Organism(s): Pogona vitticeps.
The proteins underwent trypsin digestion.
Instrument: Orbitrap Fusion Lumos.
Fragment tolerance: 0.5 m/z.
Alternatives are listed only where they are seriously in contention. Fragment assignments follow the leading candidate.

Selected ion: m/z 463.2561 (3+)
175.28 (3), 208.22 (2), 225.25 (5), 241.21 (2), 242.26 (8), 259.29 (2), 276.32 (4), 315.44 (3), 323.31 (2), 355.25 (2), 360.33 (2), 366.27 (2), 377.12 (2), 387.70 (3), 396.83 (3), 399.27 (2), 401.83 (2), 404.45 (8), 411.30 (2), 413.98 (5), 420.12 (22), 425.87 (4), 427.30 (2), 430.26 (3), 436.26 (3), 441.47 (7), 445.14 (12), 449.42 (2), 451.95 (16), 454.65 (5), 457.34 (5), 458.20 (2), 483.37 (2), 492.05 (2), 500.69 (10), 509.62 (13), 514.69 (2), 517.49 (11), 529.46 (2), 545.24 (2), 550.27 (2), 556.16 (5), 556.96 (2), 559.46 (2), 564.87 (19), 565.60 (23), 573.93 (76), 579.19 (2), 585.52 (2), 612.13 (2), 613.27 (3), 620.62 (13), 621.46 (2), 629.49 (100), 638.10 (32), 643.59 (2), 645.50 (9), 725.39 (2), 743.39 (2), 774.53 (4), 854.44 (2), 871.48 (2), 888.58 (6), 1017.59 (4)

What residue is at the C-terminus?
Arginine (R)

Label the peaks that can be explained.
175.28 is y1 +R, 276.32 is y2 +T, 404.45 is y3 +K, 517.49 is y4 +L, 645.50 is y5 +K, 323.31 is y5 2+, 774.53 is y6 +E, 888.58 is y7 +N, 445.14 is y7 2+, 1017.59 is y8 +E, 509.62 is y8 2+, 573.93 is y9 2+ +E, 638.10 is y10 2+ +Q, 242.26 is b2 +LQ, 743.39 is b6, 564.87 is y9-H2O 2+, 225.25 is b2-NH3, 483.37 is b4-NH3

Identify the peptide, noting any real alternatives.
LQEENEKLKTR
How sure: firm, 99%

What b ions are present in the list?
b2 and b6.

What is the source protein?
Leucine zipper transcription factor-like protein 1 (LZTFL1, A0A6J0UHM9), residues 156 to 166.

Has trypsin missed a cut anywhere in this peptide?
Missed cleavages: 2; C-terminal to K7 and K9.

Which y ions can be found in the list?
y1, y2, y3, y4, y5, y6, y7, y8, y9 and y10.